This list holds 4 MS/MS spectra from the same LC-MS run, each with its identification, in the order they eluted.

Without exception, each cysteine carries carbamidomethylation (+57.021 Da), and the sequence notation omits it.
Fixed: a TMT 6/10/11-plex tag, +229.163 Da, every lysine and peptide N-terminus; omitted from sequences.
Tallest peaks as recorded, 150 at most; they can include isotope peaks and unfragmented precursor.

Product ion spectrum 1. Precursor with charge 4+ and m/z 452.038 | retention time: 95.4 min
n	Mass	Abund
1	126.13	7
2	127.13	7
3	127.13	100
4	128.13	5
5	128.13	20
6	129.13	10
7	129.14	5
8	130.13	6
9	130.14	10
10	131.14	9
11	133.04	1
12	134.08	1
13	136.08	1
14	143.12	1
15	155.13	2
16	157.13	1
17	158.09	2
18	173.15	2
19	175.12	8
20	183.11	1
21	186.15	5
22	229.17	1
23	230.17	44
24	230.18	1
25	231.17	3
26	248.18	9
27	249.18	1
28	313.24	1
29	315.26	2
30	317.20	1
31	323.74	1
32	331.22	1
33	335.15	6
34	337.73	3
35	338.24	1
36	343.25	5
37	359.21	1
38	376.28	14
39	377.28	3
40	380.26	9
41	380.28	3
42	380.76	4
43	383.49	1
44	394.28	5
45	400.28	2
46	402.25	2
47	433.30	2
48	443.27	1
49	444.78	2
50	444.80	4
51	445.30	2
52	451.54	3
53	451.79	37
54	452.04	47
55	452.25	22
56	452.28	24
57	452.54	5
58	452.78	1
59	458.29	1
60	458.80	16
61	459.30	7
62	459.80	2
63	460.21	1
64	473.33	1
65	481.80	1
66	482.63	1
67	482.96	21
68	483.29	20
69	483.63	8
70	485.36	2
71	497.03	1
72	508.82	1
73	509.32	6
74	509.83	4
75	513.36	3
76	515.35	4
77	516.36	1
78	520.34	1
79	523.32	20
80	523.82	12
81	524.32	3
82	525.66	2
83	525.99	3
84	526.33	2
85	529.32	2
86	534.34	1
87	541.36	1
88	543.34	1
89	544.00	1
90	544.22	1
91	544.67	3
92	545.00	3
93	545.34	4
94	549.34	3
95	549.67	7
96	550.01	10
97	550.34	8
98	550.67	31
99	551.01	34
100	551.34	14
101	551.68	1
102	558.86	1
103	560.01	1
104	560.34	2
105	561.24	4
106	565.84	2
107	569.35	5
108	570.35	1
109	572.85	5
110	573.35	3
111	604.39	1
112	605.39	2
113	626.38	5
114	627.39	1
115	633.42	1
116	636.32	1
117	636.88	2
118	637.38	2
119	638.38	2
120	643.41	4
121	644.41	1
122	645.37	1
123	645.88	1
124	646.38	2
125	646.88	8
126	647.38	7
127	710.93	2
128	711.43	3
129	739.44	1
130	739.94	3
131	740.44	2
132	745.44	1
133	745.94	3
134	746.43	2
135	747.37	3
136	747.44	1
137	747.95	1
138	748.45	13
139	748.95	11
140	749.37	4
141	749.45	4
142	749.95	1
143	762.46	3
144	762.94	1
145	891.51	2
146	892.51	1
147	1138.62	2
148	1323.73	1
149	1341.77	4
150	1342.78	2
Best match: SKLEEVQRK selected as M+1
Est. probability: 99%
Annotation: 127.13 reporter, 452.04 parent++++ 13C, 230.17 tag ion, 451.79 parent++++, 128.13 reporter, 523.32 b5++, 458.80 b4++, 376.28 y1+, 523.82 b5++ 13C, 129.13 reporter, 130.14 reporter, 380.26 y4++, 131.14 reporter, 126.13 reporter, 459.30 b4++ 13C, 127.13 reporter, 130.13 reporter, 572.85 b6++, 394.28 b3++, 128.13 reporter, 129.14 reporter, 380.76 y4++ 13C, 515.35 y2-NH3+, 643.41 y3-NH3+, 337.73 b2++, 231.17 tag ion 13C, 573.35 b6++ 13C, 377.28 y1+ 13C, 524.32 b5++ 13C2, 636.88 b7++, 565.84 y7++, 444.78 y5++, 459.80 b4++ 13C2, 637.38 b7++ 13C, 317.20 b1+, 644.41 y3-NH3+ 13C, 338.24 b2++ 13C, 516.36 y2-NH3+ 13C

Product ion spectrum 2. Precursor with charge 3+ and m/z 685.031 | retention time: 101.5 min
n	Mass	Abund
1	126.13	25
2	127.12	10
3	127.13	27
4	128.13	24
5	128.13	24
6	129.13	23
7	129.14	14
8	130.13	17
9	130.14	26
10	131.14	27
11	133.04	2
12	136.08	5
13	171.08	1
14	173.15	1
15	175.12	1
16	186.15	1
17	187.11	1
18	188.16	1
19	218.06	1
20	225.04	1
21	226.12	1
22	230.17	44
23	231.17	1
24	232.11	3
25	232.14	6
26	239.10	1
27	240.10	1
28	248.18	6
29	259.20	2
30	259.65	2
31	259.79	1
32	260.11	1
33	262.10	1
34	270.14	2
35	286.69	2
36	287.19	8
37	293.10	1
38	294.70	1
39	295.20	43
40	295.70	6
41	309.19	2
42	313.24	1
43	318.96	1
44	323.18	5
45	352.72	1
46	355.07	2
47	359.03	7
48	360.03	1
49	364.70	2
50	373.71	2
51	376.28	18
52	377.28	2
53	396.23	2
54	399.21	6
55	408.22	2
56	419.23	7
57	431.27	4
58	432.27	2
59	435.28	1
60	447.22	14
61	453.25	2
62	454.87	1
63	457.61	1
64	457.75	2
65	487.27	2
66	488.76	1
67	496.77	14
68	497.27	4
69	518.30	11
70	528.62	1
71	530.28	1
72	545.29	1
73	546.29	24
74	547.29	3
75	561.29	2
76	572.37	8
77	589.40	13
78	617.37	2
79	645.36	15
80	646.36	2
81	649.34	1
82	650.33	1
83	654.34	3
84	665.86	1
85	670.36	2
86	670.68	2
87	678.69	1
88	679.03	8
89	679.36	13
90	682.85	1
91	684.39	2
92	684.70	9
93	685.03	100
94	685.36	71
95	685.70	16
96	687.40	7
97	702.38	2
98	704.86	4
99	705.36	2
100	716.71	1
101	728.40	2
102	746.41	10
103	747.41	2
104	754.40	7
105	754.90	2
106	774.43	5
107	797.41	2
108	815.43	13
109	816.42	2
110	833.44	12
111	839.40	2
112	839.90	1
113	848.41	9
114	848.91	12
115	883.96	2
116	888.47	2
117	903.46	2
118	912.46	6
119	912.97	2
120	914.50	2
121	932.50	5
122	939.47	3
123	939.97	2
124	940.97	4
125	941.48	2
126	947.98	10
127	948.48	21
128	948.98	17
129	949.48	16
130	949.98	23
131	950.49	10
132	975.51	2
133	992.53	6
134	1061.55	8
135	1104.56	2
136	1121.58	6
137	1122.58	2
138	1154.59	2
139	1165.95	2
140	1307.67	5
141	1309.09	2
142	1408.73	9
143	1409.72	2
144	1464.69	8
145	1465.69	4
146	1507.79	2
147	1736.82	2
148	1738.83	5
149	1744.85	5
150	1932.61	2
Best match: GCVVTSVESNSN(+0.98)GRK
Est. probability: 99%
Annotation: 685.03 parent+++, 685.36 parent+++ 13C, 230.17 tag ion, 295.20 y3++, 127.13 reporter, 131.14 reporter, 130.14 reporter, 126.13 reporter, 128.13 reporter, 546.29 b3+, 128.13 reporter, 129.13 reporter, 376.28 y1+, 130.13 reporter, 685.70 parent+++ 13C2, 645.36 b4+, 129.14 reporter, 496.77 y7++, 447.22 b2+, 589.40 y3+, 815.43 b6-H2O+, 679.36 parent-NH3+++, 833.44 b6+, 518.30 a3+, 746.41 b5+, 127.12 reporter, 1408.73 y11+, 1464.69 b12+, 679.03 parent-H2O+++, 1061.55 b8+, 287.19 b1+, 572.37 y3-NH3+, 419.23 a2+, 754.40 y12++, 687.40 y4-NH3+, 992.53 y7+, 295.70 y3++ 13C, 1121.58 y8+, 932.50 b7+, 1307.67 y10+, 774.43 y5-NH3+, 704.86 y11++, 497.27 y7++ 13C, 1465.69 b12+ 13C, 232.11 int CV-CO, 547.29 b3+ 13C, 654.34 y10++, 975.51 y7-NH3+, 754.90 y12++ 13C, 728.40 b5-H2O+, 1507.79 y12+, 133.04 immonium C(cam), 883.96 y14++, 1122.58 y8+ 13C, 839.40 b14++, 646.36 b4+ 13C, 747.41 b5+ 13C, 1104.56 y8-NH3+, 888.47 y6-NH3+, 914.50 b7-H2O+, 561.29 y8++, 377.28 y1+ 13C, 705.36 y11++ 13C, 617.37 a4+, 286.69 y3-NH3++, 259.20 a1+, 396.23 y5++, 453.25 y6++, 839.90 b14++ 13C, 352.72 y4++, 231.17 tag ion 13C, 187.11 int SV, 260.11 int CV

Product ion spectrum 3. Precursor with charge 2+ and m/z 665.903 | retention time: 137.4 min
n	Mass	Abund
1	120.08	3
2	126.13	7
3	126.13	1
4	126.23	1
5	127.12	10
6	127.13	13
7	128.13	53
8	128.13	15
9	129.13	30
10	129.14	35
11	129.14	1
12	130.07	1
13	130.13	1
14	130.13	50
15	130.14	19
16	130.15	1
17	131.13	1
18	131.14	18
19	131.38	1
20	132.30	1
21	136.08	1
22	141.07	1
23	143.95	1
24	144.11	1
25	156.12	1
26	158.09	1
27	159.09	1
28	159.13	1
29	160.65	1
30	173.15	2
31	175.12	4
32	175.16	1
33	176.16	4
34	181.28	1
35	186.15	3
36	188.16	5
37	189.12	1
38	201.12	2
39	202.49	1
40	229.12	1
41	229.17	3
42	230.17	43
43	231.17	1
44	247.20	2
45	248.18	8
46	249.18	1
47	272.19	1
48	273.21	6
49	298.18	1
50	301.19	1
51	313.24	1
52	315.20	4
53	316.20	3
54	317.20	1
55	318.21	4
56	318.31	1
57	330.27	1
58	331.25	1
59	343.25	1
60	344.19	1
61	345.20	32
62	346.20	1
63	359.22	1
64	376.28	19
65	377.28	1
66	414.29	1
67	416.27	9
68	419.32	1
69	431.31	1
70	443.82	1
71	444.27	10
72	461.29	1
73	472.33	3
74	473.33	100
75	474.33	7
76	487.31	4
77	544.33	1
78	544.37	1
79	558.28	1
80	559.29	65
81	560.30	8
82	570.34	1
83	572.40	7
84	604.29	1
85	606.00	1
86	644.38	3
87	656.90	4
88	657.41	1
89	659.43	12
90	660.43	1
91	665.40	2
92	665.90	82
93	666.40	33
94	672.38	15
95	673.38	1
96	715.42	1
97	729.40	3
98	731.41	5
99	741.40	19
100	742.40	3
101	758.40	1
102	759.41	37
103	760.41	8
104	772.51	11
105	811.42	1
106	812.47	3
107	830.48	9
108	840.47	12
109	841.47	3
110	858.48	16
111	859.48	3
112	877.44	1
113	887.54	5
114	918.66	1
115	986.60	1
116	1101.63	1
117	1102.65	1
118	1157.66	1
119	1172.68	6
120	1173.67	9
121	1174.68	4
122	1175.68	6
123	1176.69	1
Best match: DVDISVPK
Est. probability: 99%
Annotation: 473.33 y2+, 665.90 parent++, 559.29 b3+, 128.13 reporter, 130.13 reporter, 230.17 tag ion, 759.41 b5+, 129.14 reporter, 666.40 parent++ 13C, 345.20 b1+, 129.13 reporter, 741.40 b5-H2O+, 376.28 y1+, 130.14 reporter, 131.14 reporter, 858.48 b6+, 672.38 b4+, 128.13 reporter, 127.13 reporter, 840.47 b6-H2O+, 659.43 y4+, 772.51 y5+, 444.27 b2+, 127.12 reporter, 830.48 a6+, 416.27 a2+, 760.41 b5+ 13C, 560.30 b3+ 13C, 474.33 y2+ 13C, 572.40 y3+, 126.13 reporter, 731.41 a5+, 887.54 y6+, 656.90 parent-H2O++, 644.38 a4+, 841.47 b6-H2O+ 13C, 859.48 b6+ 13C, 742.40 b5-H2O+ 13C, 201.12 int IS, 231.17 tag ion 13C, 986.60 y7+, 229.12 int DI, 130.15 reporter, 660.43 y4+ 13C, 317.20 a1+, 673.38 b4+ 13C, 377.28 y1+ 13C, 346.20 b1+ 13C, 126.13 reporter, 131.13 reporter, 130.13 reporter, 129.14 reporter

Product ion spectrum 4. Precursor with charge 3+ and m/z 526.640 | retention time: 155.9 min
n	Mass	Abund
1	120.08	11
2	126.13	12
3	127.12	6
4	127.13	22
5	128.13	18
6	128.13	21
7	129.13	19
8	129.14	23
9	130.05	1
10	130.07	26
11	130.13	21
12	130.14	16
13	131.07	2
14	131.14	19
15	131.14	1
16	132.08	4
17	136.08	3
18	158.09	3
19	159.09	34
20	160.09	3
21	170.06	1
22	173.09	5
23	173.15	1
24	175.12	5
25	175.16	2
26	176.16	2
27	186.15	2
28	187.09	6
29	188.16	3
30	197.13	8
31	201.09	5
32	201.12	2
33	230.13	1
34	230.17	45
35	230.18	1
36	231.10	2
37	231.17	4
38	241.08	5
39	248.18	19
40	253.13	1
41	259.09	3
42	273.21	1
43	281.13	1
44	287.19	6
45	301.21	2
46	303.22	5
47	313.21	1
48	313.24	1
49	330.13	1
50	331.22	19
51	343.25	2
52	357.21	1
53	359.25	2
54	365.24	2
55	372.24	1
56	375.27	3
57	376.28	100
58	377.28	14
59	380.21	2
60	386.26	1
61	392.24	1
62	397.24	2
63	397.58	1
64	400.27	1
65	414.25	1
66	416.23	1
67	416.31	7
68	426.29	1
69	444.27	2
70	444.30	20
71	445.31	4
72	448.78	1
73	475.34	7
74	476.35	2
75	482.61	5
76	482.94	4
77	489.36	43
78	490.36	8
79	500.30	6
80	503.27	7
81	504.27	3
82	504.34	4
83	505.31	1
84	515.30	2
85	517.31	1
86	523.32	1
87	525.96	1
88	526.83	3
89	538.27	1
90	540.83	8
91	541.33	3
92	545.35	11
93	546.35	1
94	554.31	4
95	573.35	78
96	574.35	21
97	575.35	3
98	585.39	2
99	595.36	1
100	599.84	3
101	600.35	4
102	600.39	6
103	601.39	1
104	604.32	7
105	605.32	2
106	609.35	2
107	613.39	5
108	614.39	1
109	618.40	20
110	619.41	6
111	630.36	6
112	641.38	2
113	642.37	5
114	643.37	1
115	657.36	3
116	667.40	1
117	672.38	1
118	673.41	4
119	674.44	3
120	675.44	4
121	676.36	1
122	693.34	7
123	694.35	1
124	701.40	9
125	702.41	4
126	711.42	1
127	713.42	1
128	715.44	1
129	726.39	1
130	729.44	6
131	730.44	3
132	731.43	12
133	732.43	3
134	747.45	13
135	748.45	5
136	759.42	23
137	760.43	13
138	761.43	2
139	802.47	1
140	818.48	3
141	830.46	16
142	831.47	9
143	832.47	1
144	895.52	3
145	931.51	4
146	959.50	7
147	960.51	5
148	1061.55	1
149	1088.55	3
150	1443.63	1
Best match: TIEWAEEIK selected as M+1
Est. probability: 99%
Annotation: 376.28 y1+, 573.35 b3+, 230.17 tag ion, 489.36 y2+, 159.09 immonium W, 759.42 b4+, 129.14 reporter, 127.13 reporter, 130.13 reporter, 574.35 b3+ 13C, 128.13 reporter, 618.40 y3+, 444.30 b2+, 131.14 reporter, 331.22 b1+, 129.13 reporter, 128.13 reporter, 830.46 b5+, 130.14 reporter, 377.28 y1+ 13C, 747.45 y4+, 760.43 b4+ 13C, 731.43 a4+, 126.13 reporter, 545.35 a3+, 831.47 b5+ 13C, 490.36 y2+ 13C, 959.50 b6+, 416.31 a2+, 127.12 reporter, 619.41 y3+ 13C, 600.39 y3-H2O+, 729.44 y4-H2O+, 748.45 y4+ 13C, 173.09 int AE-CO, 241.08 int EE-H2O, 201.09 int AE, 303.22 a1+, 445.31 b2+ 13C, 231.17 tag ion 13C, 931.51 a6+, 732.43 a4+ 13C, 160.09 immonium W 13C, 259.09 int EE, 1088.55 b7+, 818.48 y5+, 575.35 b3+ 13C2, 730.44 y4-H2O+ 13C, 359.25 y1-NH3+, 231.10 int EE-CO, 761.43 b4+ 13C2, 802.47 a5+, 546.35 a3+ 13C, 416.23 y8+++, 832.47 b5+ 13C2, 601.39 y3-H2O+ 13C, 426.29 b2-H2O+, 131.14 reporter, 330.13 int AEE

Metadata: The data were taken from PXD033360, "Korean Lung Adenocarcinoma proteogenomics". Material from Homo sapiens was analysed. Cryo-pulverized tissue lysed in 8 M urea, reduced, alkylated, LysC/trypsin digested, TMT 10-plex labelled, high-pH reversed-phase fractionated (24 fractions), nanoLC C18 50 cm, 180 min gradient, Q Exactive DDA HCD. Sample details: material: lung tissue; clinical group: never-smoker lung adenocarcinoma without EGFR or ALK alteration; extract: tryptic peptides, high-pH reversed-phase fraction, global proteome; fraction: 12. Cleaved with trypsin. Instrument used: Q Exactive. Fragmentation used: HCD.